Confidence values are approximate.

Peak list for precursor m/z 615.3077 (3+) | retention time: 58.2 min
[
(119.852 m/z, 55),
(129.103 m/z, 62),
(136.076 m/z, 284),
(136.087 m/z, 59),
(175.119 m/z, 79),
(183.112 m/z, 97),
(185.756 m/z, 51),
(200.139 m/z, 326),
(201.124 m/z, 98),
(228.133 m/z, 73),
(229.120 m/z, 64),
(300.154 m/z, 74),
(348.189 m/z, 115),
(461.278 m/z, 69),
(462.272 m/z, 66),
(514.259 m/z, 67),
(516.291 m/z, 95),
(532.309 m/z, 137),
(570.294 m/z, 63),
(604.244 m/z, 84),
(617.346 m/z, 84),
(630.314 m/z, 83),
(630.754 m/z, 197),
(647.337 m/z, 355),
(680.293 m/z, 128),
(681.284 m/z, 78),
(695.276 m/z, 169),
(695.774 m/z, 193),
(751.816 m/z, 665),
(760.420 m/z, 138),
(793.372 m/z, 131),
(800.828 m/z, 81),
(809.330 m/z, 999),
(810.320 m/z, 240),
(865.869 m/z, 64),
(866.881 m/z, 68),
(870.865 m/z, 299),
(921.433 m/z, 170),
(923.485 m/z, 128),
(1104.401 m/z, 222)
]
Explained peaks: y6 at 647.337; immonium Y at 136.076; b7 at 921.433; y7 at 760.420; y5 at 532.309; b6 at 793.372; b5 at 680.293; y8 at 923.485; y3 at 348.189; y6-NH3 at 630.314; IDA internal at 300.154; y4 at 461.278; y1-H2O at 129.103
Proposed peptide: (cam)-YSDKELQYIDAISNK
Certainty: very low
Lower-ranked matches: YSDK(cam)ELQYIDAISNK - very low; YSD(cam)KELQYIDAISNK - very low; YSDKE(cam)LQYIDAISNK - very low

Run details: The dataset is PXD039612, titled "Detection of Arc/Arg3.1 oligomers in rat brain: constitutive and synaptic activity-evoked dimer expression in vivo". In terms of species, the sample is from Rattus norvegicus. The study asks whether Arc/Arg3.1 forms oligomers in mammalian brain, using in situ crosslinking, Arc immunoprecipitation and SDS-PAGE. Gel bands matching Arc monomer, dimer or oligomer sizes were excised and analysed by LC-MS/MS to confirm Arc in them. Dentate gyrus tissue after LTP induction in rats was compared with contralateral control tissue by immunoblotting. Peptides were produced with trypsin as the protease. Measured on Orbitrap Exploris 480 (HCD).